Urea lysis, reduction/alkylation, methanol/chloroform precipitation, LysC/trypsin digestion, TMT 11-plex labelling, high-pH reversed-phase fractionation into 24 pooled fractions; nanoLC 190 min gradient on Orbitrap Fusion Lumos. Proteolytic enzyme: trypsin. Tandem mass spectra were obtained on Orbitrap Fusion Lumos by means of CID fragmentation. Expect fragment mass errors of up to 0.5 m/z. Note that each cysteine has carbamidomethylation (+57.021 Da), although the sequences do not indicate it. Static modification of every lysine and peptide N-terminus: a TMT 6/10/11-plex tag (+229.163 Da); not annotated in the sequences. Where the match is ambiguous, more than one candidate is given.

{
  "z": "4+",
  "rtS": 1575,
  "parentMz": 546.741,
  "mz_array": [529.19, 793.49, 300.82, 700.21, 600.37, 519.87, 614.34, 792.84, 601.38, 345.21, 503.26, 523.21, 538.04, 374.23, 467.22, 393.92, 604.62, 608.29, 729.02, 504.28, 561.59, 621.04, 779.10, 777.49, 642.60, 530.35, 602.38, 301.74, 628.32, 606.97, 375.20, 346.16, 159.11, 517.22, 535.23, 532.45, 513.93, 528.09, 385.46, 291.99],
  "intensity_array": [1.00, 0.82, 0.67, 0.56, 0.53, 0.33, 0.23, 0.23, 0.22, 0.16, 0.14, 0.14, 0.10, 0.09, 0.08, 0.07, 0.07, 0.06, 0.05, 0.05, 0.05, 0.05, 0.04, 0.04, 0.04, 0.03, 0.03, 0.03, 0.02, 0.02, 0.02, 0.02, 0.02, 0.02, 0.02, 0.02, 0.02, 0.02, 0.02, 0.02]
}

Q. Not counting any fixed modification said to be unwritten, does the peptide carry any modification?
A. Negative.

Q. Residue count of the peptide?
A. 15 residues.

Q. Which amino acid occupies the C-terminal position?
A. The residue is arginine (R).

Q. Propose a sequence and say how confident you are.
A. DPHHDYCEDWPEAQR
Posterior probability: 99%

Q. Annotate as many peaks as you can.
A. W immonium 159.11 | y5++ 300.82 | b1 345.21 | y3 374.23 | y3 M+1 375.20 | y6++ 393.92 | b9+++ 467.22 | y4 503.26 | y4 M+1 504.28 | b10-H2O+++ 523.21 | b10+++ 529.19 | y5 600.37 | y5 M+1 601.38 | y14+++ 614.34 | b8++ 642.60 | b9++ 700.21 | b10++ 792.84